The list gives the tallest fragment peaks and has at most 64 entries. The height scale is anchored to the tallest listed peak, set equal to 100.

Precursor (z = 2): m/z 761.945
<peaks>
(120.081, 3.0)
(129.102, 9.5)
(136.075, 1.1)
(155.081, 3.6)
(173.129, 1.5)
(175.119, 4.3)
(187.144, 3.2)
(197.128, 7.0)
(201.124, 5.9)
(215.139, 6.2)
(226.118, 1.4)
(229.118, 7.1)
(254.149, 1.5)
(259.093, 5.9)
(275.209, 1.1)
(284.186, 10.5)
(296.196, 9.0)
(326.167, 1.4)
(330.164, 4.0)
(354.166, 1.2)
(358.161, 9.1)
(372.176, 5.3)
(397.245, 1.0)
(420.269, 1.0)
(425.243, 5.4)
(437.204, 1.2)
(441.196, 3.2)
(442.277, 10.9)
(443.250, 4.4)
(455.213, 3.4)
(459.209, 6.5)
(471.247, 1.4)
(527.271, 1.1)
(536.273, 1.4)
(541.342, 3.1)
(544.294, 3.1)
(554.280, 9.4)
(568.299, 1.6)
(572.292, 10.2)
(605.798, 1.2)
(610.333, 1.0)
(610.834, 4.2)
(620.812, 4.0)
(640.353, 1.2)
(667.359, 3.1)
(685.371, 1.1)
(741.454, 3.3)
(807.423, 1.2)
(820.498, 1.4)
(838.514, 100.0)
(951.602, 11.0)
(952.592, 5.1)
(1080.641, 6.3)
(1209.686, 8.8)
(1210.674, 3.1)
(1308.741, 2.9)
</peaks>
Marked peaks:
173.129 → int. TV-CO
175.119 → y1
187.144 → a2
197.128 → b2-H2O
201.124 → int. TV
215.139 → b2
229.118 → int. VE
259.093 → int. EE
296.196 → b3-H2O
330.164 → int. TVE
354.166 → int. EEI-H2O
358.161 → int. VEE
372.176 → int. EEI
397.245 → int. PSLV
425.243 → b4-H2O
442.277 → y4
443.250 → b4
459.209 → int. TVEE
471.247 → int. VEEI
541.342 → y5
544.294 → a5
554.280 → b5-H2O
572.292 → b5
667.359 → b6-H2O
685.371 → b6
741.454 → y7
820.498 → y8-H2O
838.514 → y8
951.602 → y9
1080.641 → y10
1209.686 → y11
1308.741 → y12
First choice: LTVEEIPSLVPVAR
Probability correct: 99%
Competing matches: nothing close
Calculated monoisotopic mass: 1521.8766 Da
Bonds covered: 9 of 13
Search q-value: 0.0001
Source protein: Xylulokinase (MXAN_2879, Q1D8D3)
Species: Myxococcus xanthus
Residues the ladder does not order: L1-T2, S8-L9, P11-A13

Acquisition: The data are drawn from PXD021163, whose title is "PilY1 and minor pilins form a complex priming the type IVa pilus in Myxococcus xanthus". The sample comes from Myxococcus xanthus DK 1622. Sample conditions: strain: DK1622 derivative. The proteins had been digested by trypsin. Mass spectrometer used: Q Exactive.